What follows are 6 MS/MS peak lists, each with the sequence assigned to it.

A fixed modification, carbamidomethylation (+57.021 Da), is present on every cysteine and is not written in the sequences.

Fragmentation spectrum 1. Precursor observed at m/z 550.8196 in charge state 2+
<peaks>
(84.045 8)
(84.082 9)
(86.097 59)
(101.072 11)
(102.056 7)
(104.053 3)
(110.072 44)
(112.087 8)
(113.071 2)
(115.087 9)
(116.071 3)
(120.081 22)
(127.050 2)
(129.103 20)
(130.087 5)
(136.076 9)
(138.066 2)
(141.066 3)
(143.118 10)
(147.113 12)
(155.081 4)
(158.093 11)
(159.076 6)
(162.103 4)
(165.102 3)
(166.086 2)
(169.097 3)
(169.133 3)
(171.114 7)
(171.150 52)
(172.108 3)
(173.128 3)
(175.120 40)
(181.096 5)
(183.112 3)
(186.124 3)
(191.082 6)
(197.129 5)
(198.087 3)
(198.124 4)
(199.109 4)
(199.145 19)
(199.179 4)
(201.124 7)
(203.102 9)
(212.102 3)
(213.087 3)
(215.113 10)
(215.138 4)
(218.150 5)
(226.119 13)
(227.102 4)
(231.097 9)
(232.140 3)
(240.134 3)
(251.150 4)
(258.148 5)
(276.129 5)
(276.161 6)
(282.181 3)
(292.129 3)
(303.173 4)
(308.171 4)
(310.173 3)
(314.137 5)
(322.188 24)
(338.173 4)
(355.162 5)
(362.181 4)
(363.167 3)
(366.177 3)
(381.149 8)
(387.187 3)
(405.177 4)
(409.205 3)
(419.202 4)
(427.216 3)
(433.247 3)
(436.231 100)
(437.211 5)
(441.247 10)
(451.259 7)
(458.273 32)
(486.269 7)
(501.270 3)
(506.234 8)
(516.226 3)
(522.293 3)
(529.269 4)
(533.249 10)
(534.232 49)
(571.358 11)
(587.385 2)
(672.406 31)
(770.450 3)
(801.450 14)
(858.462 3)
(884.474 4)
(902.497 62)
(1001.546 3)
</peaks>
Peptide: VVTETLPSVR
Confidence: 0.99
Precursor error: +0.8 ppm | Cleavages seen: 6 of 9 | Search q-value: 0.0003 | Organism: Streptomyces rimosus
Fragment ions:
ion	m/z
y8+	902.497
immonium L/I	86.097
a2+	171.150
y1+	175.120
y4+	458.273
y6+	672.406
b2+	199.145
y7+	801.450
y5+	571.358
y1-NH3+	158.093
y4-NH3+	441.247
immonium R-NH3	112.087
immonium E-H2O	84.045
immonium E	102.056
b3-H2O+	282.181

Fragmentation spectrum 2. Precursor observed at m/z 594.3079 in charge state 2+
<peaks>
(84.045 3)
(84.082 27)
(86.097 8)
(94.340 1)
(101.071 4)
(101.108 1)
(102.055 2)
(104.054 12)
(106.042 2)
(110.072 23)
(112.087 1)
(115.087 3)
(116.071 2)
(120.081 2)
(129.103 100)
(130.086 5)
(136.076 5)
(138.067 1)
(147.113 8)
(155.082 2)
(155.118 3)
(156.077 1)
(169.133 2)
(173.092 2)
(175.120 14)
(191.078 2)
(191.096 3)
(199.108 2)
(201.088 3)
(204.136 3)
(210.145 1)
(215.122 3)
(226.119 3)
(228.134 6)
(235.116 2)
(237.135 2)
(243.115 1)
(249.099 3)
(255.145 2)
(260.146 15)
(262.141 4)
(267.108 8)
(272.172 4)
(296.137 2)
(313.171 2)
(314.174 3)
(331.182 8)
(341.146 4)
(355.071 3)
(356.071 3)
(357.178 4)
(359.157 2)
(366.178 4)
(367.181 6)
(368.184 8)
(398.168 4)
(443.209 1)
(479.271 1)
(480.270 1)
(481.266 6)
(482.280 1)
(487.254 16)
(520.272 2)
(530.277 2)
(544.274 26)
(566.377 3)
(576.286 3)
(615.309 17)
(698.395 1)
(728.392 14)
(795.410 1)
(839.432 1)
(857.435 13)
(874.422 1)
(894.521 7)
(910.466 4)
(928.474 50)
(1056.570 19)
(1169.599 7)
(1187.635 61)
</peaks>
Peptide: MKAELAGPGADK
Confidence: 0.99
Precursor error: -0.3 ppm | Cleavages seen: 9 of 11 | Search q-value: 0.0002 | Organism: Streptomyces rimosus
Fragment ions:
ion	m/z
y1-H2O+	129.103
y10+	928.474
immonium K-NH3	84.082
y6+	544.274
y11+	1056.570
y7+	615.309
y5+	487.254
b2+	260.146
y8+	728.392
y9+	857.435
immonium M	104.054
immonium L/I	86.097
b3+	331.182
y1+	147.113
y1-NH3+	130.086
y10-H2O+	910.466
internal PGAD	341.146
y2+	262.141
internal AGP	226.119
immonium E-H2O	84.045
internal AEL	314.174
b3-H2O+	313.171
y11-NH3++	520.272
immonium E	102.055
y9-H2O+	839.432
b2-NH3+	243.115
immonium K	101.108

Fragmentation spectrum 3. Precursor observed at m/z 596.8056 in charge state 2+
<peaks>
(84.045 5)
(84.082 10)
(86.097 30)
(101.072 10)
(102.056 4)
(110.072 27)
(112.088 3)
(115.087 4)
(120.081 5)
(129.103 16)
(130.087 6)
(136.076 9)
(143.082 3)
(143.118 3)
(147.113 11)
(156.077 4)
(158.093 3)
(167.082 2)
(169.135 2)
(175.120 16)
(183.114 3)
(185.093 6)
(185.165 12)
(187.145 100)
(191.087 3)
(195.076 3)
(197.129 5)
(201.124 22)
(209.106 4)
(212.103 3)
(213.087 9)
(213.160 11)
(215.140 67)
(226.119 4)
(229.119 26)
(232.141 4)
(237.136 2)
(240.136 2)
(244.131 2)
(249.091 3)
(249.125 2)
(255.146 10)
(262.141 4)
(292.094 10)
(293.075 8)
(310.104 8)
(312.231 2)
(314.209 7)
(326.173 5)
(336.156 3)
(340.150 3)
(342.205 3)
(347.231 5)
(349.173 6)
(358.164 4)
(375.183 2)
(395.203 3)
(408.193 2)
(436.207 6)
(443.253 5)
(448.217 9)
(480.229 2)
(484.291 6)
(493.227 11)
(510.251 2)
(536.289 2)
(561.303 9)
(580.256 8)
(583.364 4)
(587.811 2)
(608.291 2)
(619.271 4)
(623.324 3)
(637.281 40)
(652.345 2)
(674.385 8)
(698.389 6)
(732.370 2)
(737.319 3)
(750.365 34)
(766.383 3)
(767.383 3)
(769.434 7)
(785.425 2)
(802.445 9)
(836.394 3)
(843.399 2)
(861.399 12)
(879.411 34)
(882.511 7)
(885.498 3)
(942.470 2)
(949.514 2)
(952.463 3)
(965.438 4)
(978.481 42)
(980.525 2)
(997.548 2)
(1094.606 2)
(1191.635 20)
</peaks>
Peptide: TLVELGSGSSDK
Confidence: 0.99
Precursor error: -1.4 ppm | Cleavages seen: 10 of 11 | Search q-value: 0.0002 | Organism: Streptomyces rimosus
Fragment ions:
ion	m/z
a2+	187.145
b2+	215.140
y10+	978.481
y7+	637.281
y9+	879.411
y8+	750.365
immonium L/I	86.097
internal VE	229.119
internal VE-CO	201.124
y1-H2O+	129.103
y9-H2O+	861.399
internal LV-CO	185.165
y1+	147.113
internal LV	213.160
y5+	493.227
immonium K-NH3	84.082
y6+	580.256
b3+	314.209
y4+	436.207
y3+	349.173
y1-NH3+	130.087
b4+	443.253
immonium E-H2O	84.045
b2-H2O+	197.129
immonium E	102.056
y7-H2O+	619.271
y2+	262.141
internal LVE	342.205
y2-H2O+	244.131

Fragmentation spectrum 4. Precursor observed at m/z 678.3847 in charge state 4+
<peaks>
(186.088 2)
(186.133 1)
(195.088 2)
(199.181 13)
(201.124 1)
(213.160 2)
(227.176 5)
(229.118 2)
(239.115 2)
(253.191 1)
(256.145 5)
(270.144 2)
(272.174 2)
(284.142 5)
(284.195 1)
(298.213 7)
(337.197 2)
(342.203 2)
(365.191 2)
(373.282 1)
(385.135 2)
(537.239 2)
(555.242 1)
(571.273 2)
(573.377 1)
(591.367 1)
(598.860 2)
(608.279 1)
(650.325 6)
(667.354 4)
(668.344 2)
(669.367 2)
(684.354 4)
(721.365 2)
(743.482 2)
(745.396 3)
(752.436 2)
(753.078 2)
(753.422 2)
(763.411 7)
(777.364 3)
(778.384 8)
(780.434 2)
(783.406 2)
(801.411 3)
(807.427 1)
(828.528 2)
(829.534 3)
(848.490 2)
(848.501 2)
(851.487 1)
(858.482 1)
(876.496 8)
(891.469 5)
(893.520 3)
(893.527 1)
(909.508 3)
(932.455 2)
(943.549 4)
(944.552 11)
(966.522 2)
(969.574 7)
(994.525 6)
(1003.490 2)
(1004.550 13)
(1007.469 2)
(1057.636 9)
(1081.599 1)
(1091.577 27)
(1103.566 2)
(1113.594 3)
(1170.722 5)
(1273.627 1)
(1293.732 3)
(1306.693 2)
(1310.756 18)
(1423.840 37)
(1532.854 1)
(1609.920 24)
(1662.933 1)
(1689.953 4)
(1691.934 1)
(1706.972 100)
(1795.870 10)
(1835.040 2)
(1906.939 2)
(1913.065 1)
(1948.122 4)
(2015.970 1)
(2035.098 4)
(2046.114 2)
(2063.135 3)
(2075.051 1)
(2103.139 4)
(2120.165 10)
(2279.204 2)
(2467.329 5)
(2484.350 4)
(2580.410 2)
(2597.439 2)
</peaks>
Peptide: LLGLGHGDLQPWLNARPEVATALLR
Confidence: 0.99
Precursor error: +0.7 ppm | Cleavages seen: 16 of 24 | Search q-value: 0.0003 | Organism: Streptomyces rimosus
Fragment ions:
ion	m/z
y15+	1706.972
y13+	1423.840
y14+	1609.920
y12+	1310.756
a2+	199.181
b10+	1004.550
y19+	2120.165
b9+	876.496
b8+	763.411
y9+	969.574
internal ALL	298.213
b2+	227.176
internal PW-CO	256.145
internal PW	284.142
y23-NH3+	2467.329
y23+	2484.350
y15-NH3+	1689.953
y17+	1948.122
y19-NH3+	2103.139
y16-NH3++	909.508
y18+	2063.135
b8-H2O+	745.396
y12-NH3+	1293.732
y24+	2597.439
y16+	1835.040
internal GH	195.088
internal GLGH	365.191
a9+	848.501
y11++	598.860
y24-NH3+	2580.410
internal NA	186.088
y18-NH3+	2046.114
y7+	743.482
y20+++	753.078
internal DL	229.118
b3+	284.195
b9-H2O+	858.482
internal DL-CO	201.124
y5+	573.377
b6+	591.367

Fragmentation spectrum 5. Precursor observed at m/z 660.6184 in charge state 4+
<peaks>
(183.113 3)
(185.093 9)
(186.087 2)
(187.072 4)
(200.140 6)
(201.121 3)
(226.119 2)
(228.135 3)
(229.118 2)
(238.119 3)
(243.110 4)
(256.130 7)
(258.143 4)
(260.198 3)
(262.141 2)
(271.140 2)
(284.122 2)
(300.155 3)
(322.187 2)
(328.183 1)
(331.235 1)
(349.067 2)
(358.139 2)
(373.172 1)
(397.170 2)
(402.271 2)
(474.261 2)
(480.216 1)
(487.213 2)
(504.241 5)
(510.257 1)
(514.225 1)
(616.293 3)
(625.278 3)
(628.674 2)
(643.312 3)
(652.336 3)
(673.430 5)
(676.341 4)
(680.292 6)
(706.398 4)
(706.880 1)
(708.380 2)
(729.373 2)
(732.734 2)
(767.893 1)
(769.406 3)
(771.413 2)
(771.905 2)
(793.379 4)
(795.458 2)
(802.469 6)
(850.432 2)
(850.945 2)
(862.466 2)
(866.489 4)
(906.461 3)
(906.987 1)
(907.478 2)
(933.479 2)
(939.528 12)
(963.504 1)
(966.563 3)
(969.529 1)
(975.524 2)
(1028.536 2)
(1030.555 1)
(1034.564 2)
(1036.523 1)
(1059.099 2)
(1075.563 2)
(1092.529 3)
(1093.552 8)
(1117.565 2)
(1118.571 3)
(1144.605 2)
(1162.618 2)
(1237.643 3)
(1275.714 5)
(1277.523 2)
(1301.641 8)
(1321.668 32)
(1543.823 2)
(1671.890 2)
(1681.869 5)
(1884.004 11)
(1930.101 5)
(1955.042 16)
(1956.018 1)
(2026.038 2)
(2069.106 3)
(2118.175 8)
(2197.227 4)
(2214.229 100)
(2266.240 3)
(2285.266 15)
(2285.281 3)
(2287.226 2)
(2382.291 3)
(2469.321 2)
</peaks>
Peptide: AVSPAPGEGPVRPVSVSLHEGTIAALK
Confidence: 0.90
Precursor error: +0.1 ppm | Cleavages seen: 10 of 26 | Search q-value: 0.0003 | Organism: Streptomyces rimosus
Fragment ions:
ion	m/z
y22+	2214.229
y23+	2285.266
y9+	939.528
internal SPA	256.130
y8+	802.469
y26-H2O++	1275.714
y7+	673.430
y22-NH3+	2197.227
y21+++	706.398
b3+	258.143
internal SPA-H2O	238.119
y2+	260.198
internal APG	226.119
y21++	1059.099
y4+	402.271
y3+	331.235

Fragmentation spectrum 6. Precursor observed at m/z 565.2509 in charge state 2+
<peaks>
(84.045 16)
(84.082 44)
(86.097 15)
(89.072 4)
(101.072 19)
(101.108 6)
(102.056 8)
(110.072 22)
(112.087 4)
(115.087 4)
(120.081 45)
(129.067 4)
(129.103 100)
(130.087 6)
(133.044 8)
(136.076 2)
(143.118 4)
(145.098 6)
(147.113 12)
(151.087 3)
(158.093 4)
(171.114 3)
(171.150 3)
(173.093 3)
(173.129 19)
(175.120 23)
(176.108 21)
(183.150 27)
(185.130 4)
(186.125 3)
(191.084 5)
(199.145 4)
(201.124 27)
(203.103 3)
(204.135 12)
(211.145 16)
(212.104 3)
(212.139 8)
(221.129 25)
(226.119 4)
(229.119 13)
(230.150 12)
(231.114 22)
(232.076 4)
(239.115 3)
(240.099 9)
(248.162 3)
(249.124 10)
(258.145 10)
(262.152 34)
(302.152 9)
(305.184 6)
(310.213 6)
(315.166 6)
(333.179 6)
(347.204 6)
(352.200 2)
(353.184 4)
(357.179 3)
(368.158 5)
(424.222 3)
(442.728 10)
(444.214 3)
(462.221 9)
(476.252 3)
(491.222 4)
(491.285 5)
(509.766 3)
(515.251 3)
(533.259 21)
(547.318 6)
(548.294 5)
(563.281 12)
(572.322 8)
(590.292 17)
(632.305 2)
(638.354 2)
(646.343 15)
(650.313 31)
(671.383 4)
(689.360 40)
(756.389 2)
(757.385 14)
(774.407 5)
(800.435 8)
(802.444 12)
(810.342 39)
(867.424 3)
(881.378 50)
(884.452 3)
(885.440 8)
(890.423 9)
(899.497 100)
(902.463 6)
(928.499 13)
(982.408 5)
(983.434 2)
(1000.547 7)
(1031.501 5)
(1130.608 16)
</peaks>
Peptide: FTACSSEATR
Confidence: 0.99
Precursor error: +0.2 ppm | Cleavages seen: 7 of 9 | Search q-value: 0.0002 | Organism: Streptomyces rimosus
Fragment ions:
ion	m/z
y8+	881.378
immonium F	120.081
y7+	810.342
y6+	650.313
a2+	221.129
y1+	175.120
b2-H2O+	231.114
immonium E-H2O	84.045
y5+	563.281
b2+	249.124
b3-H2O+	302.152
immonium E	102.056
immonium C(cam)	133.044
y3+	347.204
immonium R-NH3	112.087
y1-NH3+	158.093
y4+	476.252
y6-H2O+	632.305

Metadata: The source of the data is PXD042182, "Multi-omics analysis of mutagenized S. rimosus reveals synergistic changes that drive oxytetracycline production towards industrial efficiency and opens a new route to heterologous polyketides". In terms of species, the sample is from Streptomyces rimosus subsp. rimosus. The proteins underwent trypsin digestion. MS used: Q Exactive HF. Fragment peaks have been charge-reduced to 1+ wherever their charge could be determined.